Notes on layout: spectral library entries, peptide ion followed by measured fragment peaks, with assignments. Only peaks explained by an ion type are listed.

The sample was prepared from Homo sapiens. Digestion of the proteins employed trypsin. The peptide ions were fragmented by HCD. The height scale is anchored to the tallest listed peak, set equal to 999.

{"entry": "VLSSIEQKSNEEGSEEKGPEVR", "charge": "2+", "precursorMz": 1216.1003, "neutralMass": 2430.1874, "mz": [175.118, 185.165, 213.160, 274.187, 300.192, 369.215, 387.223, 417.198, 482.297, 500.280, 557.302, 611.341, 629.346, 685.397, 739.398, 757.410, 814.446, 885.506, 892.931, 893.426, 901.936, 957.942, 966.447, 972.543, 1023.000, 1030.515, 1066.512, 1087.539, 1101.517, 1110.014, 1198.588, 1207.103, 1207.590, 1344.669, 1345.630, 1459.654, 1529.679, 1546.701, 1674.786, 1746.788, 1802.821, 1857.844, 1874.895, 1931.882, 2157.990, 2159.002], "intensity": [305, 44, 92, 374, 48, 185, 93, 41, 102, 200, 669, 52, 69, 325, 39, 51, 208, 100, 46, 101, 119, 97, 187, 116, 79, 77, 117, 422, 49, 260, 180, 451, 999, 108, 164, 205, 47, 608, 255, 88, 89, 40, 170, 142, 45, 91], "annotation": ["y(1)", "a(2)", "b(2)", "y(2)", "b(3)", "b(4)-H2O", "b(4)", "int. SSIE", "b(5)-H2O", "y(4)", "y(5)", "b(6)-H2O", "b(6)", "y(6)", "b(7)-H2O", "b(7)", "y(7)", "b(8)", "y(16)-H2O²⁺", "y(16)-NH3²⁺", "y(16)²⁺", "b(18)-NH3²⁺", "b(18)²⁺", "b(9)", "y(18)²⁺", "y(9)", "y(19)²⁺", "y(10)", "y(20)-NH3²⁺", "y(20)²⁺", "b(11)-NH3", "parent-H2O²⁺", "parent-NH3²⁺", "b(12)", "y(12)", "y(13)", "y(14)-NH3", "y(14)", "y(15)", "b(16)", "y(16)", "b(17)-NH3", "b(17)", "b(18)", "b(20)", "b(20)+i"]}
Confidence in the match: almost certain, 99%

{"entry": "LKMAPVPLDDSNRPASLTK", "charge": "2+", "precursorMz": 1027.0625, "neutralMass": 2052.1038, "mz": [169.133, 197.128, 242.186, 248.160, 300.138, 331.180, 355.216, 373.227, 399.206, 416.269, 427.237, 444.264, 448.276, 541.316, 612.390, 616.367, 640.385, 707.370, 805.432, 840.950, 850.523, 903.486, 906.471, 954.009, 965.551, 970.523, 973.544, 1018.063, 1018.560, 1080.577, 1088.570, 1203.602, 1395.723, 1396.717, 1413.733, 1437.752, 1512.805, 1592.841, 1609.855, 1680.893, 1811.936], "intensity": [84, 53, 223, 47, 72, 105, 86, 195, 104, 57, 69, 450, 39, 45, 98, 129, 557, 458, 525, 422, 41, 77, 375, 98, 162, 94, 291, 223, 321, 134, 300, 88, 50, 56, 999, 47, 66, 45, 878, 116, 88], "annotation": ["int. PV-CO", "int. PV", "b(2)", "y(2)", "int. MAP", "int. KMA", "b(3)-H2O", "b(3)", "int. MAPV", "a(4)", "b(4)-NH3", "b(4)", "y(4)", "b(5)", "a(6)", "y(6)", "b(6)", "y(13)²⁺", "y(15)²⁺", "y(16)²⁺", "b(8)", "b(17)²⁺", "y(17)²⁺", "b(18)²⁺", "b(9)", "y(18)²⁺", "y(9)", "parent-H2O²⁺", "parent-H2O²⁺+i", "b(10)", "y(10)", "y(11)", "y(13)-H2O", "y(13)-NH3", "y(13)", "b(13)", "y(14)", "y(15)-NH3", "y(15)", "y(16)", "y(17)"]}
Confidence in the match: almost certain, 99%

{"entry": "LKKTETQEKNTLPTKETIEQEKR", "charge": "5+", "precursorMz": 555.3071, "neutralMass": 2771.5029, "mz": [101.071, 102.055, 175.119, 203.102, 230.150, 231.096, 242.186, 272.147, 303.213, 327.202, 432.257, 434.574, 452.251, 453.580, 507.763, 516.769, 532.691, 532.895, 551.707, 551.903, 552.107, 552.308, 560.314, 580.817, 631.339, 642.352, 651.356, 670.859, 671.358, 679.866, 689.355, 707.898, 801.749, 843.954, 903.488, 1032.531], "intensity": [54, 108, 182, 62, 75, 67, 171, 62, 217, 83, 89, 65, 60, 315, 68, 154, 61, 54, 114, 188, 184, 82, 147, 165, 172, 106, 143, 136, 151, 999, 202, 140, 67, 87, 138, 141], "annotation": ["imm Q", "imm E", "y(1)", "int. TE-CO", "int. KT", "int. TE", "b(2)", "y(4)-NH3²⁺", "y(2)", "int. PTK", "y(3)", "b(11)³⁺", "y(7)²⁺", "y(11)³⁺", "y(8)-H2O²⁺", "y(8)²⁺", "y(22)⁵⁺", "y(22)⁵⁺+i", "parent-H2O⁵⁺", "parent-NH3⁵⁺", "parent-NH3⁵⁺+i", "parent-NH3⁵⁺+2i", "y(4)", "y(9)²⁺", "y(10)²⁺", "b(11)-H2O²⁺", "b(11)²⁺", "y(11)-H2O²⁺", "y(11)-H2O²⁺+i", "y(11)²⁺", "y(5)", "b(12)²⁺", "y(20)³⁺", "y(14)²⁺", "y(7)", "y(8)"]}
Confidence in the match: almost certain, 99%